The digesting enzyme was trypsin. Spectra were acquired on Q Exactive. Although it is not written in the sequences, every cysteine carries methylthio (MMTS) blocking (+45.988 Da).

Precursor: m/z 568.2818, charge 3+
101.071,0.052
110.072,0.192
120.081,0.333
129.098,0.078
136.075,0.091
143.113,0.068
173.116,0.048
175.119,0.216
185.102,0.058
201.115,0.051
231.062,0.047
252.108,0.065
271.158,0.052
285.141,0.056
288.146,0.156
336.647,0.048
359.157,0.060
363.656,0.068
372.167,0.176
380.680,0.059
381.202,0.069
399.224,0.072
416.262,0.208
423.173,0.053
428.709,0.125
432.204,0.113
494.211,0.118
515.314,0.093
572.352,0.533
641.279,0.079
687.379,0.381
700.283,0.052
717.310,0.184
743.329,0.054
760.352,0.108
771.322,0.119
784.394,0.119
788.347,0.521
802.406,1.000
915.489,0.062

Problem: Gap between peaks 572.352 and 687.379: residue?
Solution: The spacing of 115.027 matches aspartate (D), whose residue mass is 115.027.

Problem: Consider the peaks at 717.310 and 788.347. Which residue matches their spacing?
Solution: Observed 71.037, residue mass 71.037, matched to alanine (A).

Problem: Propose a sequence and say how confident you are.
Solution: FFHNGNAIDDGVQIR, near certain

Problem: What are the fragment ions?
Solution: 101.071 is Imm-Q, 110.072 is Imm-H, 120.081 is Imm-F, 175.119 is y1, 231.062 is int(DD), 252.108 is int(HN), 359.157 is b6^2+, 416.262 is y3, 423.173 is int(HNGN), 432.204 is b3, 572.352 is y5, 687.379 is y6, 700.283 is b6-17, 717.310 is b6, 760.352 is a7, 771.322 is b7-17, 784.394 is y7-18, 788.347 is b7, 802.406 is y7, 915.489 is y8

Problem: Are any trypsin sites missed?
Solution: None present.

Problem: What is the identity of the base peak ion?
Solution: m/z 802.406 represents y7, namely the last 7 residues (DDGVQIR), charge 1+.